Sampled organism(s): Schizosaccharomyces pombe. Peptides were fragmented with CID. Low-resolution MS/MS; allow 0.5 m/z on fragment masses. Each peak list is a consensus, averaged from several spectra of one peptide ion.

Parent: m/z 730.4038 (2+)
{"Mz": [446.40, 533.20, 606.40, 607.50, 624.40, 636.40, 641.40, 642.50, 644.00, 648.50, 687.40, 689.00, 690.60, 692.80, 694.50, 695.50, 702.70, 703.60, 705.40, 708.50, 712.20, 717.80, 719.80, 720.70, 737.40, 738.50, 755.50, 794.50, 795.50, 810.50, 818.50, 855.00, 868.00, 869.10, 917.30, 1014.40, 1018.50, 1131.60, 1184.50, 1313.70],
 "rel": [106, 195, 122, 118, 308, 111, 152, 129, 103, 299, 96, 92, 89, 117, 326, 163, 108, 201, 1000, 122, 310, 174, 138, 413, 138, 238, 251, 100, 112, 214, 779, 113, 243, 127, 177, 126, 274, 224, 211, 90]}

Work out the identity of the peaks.
446.40 y_4; 533.20 y_5; 648.50 y_6; 705.40 y_7; 818.50 y_8; 917.30 y_9; 1018.50 y_10; 1131.60 y_11; 755.50 b_7; 1014.40 b_10; 1184.50 b_12; 1313.70 b_13; 687.40 y_7-H2O; 624.40 b_6-H2O; 737.40 b_7-H2O; 738.50 b_7-NH3; 794.50 b_8-H2O; 795.50 b_8-NH3

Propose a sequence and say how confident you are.
NTILTVLGDSAVEK - 0.99